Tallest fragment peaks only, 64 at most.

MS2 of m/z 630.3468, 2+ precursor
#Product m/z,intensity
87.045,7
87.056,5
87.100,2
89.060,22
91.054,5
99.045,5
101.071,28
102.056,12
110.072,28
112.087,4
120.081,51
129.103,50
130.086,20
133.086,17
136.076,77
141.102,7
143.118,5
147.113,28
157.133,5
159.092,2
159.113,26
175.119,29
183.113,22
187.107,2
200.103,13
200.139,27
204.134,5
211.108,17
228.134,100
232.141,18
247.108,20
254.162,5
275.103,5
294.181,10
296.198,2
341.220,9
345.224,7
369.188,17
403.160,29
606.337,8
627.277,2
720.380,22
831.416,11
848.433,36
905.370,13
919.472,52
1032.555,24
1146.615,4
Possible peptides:
  INLAQNNFLGR | near certain, 99%
PTMs: none
Monoisotopic mass: 1258.6782 Da
Precursor error: +0.7 ppm
Share of listed intensity explained: 51%
Bond coverage: 9 of 10
Measured neutral mass: 1258.679 Da
Order taken from the database: N7-F8
Peak annotations:
87.06: N immonium
101.07: Q immonium
112.09: R-NH3 immonium
120.08: F immonium
175.12: y(1)+
200.10: AQ internal
200.14: a(2)+
211.11: b(2)-NH3+
228.13: b(2)+
232.14: y(2)+
341.22: b(3)+
345.22: y(3)+
606.34: y(5)+
720.38: y(6)+
831.42: y(7)-NH3+
848.43: y(7)+
919.47: y(8)+
1032.56: y(9)+
1146.62: y(10)+

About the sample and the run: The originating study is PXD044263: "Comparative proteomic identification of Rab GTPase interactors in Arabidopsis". Species: Arabidopsis thaliana. Recorded for this sample: strain: Col-0; material: roots; treatment: naphthyl acetic acid; dose: 5 µM; time: 3 days after treatment (17 days growth); medium: 0.3x Murashige and Skoog, 1% sucrose, liquid; extract: anti-GFP co-immunoprecipitation of crosslinked microsomes. Protein digestion was performed with trypsin. The data come from Q Exactive.